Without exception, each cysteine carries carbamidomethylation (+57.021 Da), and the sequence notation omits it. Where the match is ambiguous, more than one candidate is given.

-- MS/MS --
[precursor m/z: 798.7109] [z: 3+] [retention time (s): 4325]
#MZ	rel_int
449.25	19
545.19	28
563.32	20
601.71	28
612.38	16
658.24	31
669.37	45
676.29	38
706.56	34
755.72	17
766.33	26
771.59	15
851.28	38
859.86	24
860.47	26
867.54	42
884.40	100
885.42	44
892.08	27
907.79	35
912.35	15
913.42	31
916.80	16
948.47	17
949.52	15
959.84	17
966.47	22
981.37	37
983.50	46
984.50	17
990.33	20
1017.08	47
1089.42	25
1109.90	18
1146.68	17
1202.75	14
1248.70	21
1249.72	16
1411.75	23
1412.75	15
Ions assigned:
884.40: y9
1017.08: b19^2
983.50: y10
669.37: y7
885.42: y9+i
676.29: b7
706.56: b13^2
545.19: b6-H2O
892.08: b17^2
766.33: y8-NH3
859.86: y16^2
1411.75: b13
966.47: y10-NH3
1248.70: b12
990.33: y18^2
563.32: b6
449.25: y5
984.50: y10+i
1146.68: y11
755.72: b14^2
916.80: y17^2
612.38: y6
1249.72: b12+i
1412.75: b13+i
Best hit: SAGEAFIICGT[+27.9949]LYVTNGYSGGTK, speculative

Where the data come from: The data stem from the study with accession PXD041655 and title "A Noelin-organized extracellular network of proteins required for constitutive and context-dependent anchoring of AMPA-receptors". Organisms in this study: Mus musculus and Rattus norvegicus. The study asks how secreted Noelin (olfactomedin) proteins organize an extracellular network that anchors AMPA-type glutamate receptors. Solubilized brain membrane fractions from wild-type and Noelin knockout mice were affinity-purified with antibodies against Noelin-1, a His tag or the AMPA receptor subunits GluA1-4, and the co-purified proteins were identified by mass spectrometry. Recorded for this sample: method: Orbitrap Elite, nanoLC-MS/MS, CID top-10, positive; genotype: wild type; treatment: affinity purification with anti-His-tag antibody. Protein cleavage by trypsin. The technique used to fragment the peptides was CID. Fragments were measured at unit resolution, so match them within 0.5 m/z.